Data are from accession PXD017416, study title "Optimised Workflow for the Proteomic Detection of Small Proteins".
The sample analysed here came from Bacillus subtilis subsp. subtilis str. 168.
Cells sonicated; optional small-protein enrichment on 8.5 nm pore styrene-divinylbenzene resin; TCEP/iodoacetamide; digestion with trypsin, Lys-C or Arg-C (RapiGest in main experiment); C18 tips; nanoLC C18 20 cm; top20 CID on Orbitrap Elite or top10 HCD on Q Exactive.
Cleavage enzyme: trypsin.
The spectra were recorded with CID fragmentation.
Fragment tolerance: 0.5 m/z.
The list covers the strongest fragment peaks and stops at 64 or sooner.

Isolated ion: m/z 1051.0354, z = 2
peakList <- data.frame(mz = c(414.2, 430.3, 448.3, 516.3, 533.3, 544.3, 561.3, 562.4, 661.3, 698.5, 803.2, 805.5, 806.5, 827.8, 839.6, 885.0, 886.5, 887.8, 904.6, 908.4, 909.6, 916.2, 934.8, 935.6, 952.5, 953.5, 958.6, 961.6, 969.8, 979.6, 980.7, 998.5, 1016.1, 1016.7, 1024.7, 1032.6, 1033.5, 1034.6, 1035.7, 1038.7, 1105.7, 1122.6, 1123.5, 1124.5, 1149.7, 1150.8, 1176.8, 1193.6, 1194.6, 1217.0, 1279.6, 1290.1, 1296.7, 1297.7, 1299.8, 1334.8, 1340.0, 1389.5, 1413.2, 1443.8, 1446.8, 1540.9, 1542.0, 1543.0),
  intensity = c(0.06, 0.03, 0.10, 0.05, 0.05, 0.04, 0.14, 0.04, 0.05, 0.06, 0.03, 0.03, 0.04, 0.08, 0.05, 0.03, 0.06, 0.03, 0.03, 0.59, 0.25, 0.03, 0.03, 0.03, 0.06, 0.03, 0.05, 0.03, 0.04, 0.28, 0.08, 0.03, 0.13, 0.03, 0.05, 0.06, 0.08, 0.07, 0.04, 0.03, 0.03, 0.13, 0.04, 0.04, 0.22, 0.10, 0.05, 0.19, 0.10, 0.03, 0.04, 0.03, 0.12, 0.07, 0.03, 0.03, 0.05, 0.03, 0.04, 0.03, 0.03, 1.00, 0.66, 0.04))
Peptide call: NAFDIPFFVAAPLSTFDTK
Assignment confidence: firm, 99%
Modified residues: none; Theoretical neutral mass: 2100.0568 Da; Precursor error: -0.3 ppm; Intensity explained: 77%; Protein match: Methylthioribose-1-phosphate isomerase (mtnA, O31662); Organism: Bacillus subtilis; Precursor neutral mass: 2100.056 Da; Order taken from the database: N1-A2, V9-A10, P12-K19
Annotated peaks:
1540.9  y14
1542.0  y14 13C
908.4  y8
979.6  y9
909.6  y8 13C
1149.7  y11
1193.6  b11
561.3  b5
1122.6  b10
1296.7  y12
1194.6  b11 13C
448.3  b4
1150.8  y11 13C
980.7  y9 13C
1033.5  b9-H2O or y10-NH3
1297.7  y12 13C
952.5  b8
1032.6  y10-H2O
533.3  a5
958.6  y17(2+)
1123.5  b10 13C
544.3  b5-NH3
562.4  b5 13C
935.6  b8-NH3
1105.7  b10-NH3
961.6  y9-H2O
805.5  b7
1443.8  y13
430.3  b4-H2O
885.0  y16(2+)
953.5  b8 13C